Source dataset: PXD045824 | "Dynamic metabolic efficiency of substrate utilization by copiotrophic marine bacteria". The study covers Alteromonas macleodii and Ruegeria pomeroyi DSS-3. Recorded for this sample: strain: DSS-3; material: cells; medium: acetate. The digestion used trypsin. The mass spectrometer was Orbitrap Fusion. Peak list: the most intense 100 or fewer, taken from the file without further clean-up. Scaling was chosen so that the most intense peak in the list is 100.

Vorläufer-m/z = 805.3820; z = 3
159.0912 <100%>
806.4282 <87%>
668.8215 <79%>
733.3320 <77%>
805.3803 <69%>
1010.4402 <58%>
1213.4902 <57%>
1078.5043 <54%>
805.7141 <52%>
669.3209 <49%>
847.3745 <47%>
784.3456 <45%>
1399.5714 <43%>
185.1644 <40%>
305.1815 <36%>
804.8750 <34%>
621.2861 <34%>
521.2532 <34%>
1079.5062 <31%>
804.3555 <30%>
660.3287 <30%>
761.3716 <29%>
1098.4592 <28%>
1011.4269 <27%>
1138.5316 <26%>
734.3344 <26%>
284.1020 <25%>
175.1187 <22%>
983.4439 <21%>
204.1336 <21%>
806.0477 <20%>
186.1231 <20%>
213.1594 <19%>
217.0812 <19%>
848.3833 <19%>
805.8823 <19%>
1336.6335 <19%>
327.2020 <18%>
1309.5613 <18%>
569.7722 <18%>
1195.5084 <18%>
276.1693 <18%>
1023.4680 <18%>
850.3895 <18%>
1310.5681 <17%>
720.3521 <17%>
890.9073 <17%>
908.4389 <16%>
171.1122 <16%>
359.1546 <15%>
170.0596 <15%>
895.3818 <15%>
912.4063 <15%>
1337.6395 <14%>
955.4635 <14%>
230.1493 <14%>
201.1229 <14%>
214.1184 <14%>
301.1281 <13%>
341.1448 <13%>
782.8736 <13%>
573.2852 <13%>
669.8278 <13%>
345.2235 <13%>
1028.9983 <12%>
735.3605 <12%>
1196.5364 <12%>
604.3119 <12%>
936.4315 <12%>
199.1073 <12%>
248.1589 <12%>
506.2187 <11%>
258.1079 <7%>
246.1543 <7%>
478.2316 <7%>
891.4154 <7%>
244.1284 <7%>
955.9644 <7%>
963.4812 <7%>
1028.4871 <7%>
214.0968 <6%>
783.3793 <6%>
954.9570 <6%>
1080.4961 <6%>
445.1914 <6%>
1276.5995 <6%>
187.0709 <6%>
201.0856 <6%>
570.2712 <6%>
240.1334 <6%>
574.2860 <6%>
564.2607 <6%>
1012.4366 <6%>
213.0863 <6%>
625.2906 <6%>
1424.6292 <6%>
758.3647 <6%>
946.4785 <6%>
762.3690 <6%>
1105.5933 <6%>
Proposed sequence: AATDFKTDLDPTKYNPDSETGK (confidence 99%)
Chemical formula: C104H160N26O40; Theoretical neutral mass: 2413.1285 Da; Precursor error: -1.8 ppm; Explained intensity: 46%; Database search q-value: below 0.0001; Source protein: Sec-independent protein translocase protein TatB (tatB, Q5LQ14); Protein positions: 83-104; Protein's organism: Ruegeria pomeroyi; Neutral mass: 2413.124 Da; Order not fixed by the main ion series: A1-T3, P11-T12, P16-D17, S18-E19, G21-K22
Peak labels: 186.1231: y2-H2O, 204.1336: y2, 244.1284: b3, 305.1815: y3, 327.2020: internal-PTK, 341.1448: b4-H2O, 359.1546: b4, 445.1914: internal-TDLD, 506.2187: b5, 521.2532: y5, 569.7722: y10++, 570.2712: y10++ 13C, 668.8215: y12++, 669.3209: y12++ 13C, 669.8278: y12++ 13C2, 733.3320: y7, 734.3344: y7 13C, 735.3605: b7, 782.8736: y14++, 783.3793: y14++ 13C, 805.3803: p+++, 805.7141: p+++ 13C, 806.0477: p+++ 13C2, 847.3745: y8, 848.3833: y8 13C, 850.3895: b8, 890.9073: y16++, 891.4154: y16++ 13C, 954.9570: y17++, 955.4635: y17++ 13C, 955.9644: y17++ 13C2, 963.4812: b9, 1010.4402: y9, 1028.4871: y18++, 1078.5043: b10, 1079.5062: b10 13C, 1138.5316: y10, 1276.5995: b12, 1336.6335: y12, 1337.6395: y12 13C
Likely also present: WNNGDDFTAEDVAR/2 at m/z 805.35, with 175.1187: y1, 246.1543: y2, 301.1281: b2, 345.2235: y3, 660.3287: y6, 761.3716: y7, 908.4389: y8, 1023.4680: y9, 1309.5613: y12